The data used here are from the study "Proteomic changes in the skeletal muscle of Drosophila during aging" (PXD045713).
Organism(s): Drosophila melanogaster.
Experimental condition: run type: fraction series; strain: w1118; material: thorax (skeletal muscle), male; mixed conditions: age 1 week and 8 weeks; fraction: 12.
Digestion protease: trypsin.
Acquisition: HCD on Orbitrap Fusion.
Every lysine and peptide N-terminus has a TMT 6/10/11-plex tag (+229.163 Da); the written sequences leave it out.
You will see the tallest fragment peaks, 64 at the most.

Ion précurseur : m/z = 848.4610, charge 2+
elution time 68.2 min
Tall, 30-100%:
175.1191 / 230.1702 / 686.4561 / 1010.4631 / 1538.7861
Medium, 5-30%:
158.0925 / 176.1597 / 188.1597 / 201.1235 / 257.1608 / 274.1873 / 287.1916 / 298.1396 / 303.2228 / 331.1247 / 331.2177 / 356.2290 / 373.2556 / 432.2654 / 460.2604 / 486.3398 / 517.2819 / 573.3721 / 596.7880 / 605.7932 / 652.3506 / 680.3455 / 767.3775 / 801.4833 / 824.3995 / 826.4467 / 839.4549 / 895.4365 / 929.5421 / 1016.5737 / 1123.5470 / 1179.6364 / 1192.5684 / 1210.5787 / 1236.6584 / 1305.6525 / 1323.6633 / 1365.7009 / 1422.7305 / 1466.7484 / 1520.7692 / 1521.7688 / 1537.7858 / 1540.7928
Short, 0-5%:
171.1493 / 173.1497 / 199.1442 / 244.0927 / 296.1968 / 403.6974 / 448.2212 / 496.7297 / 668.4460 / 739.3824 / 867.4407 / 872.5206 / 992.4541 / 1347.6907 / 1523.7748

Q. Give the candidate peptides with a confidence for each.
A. TEGYSGADISIVVR
Estimated probability: 99%
Next best: none

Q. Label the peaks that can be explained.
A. y1-17 at 158.0925, internal VV-28 at 171.1493, y1 at 175.1191, internal VV at 199.1442, internal IS at 201.1235, whole tag at 230.1702, internal GAD at 244.0927, y2-17 at 257.1608, y2 at 274.1873, a1 at 303.2228, internal SGAD at 331.1247, b1 at 331.2177, y3-17 at 356.2290, y3 at 373.2556, a2 at 432.2654, b2 at 460.2604, y4 at 486.3398, b3 at 517.2819, y5 at 573.3721, a4 at 652.3506, y6-18 at 668.4460, b4 at 680.3455, y6 at 686.4561, a5 at 739.3824, b5 at 767.3775, y7 at 801.4833, b6 at 824.3995, parent-18^2 at 839.4549, a7 at 867.4407, y8 at 872.5206, b7 at 895.4365, y9 at 929.5421, b8-18 at 992.4541, b8 at 1010.4631, y10 at 1016.5737, b9 at 1123.5470, y11 at 1179.6364, b10-18 at 1192.5684, b10 at 1210.5787, y12 at 1236.6584, b11-18 at 1305.6525, b11 at 1323.6633, y13-18 at 1347.6907, y13 at 1365.7009, b12 at 1422.7305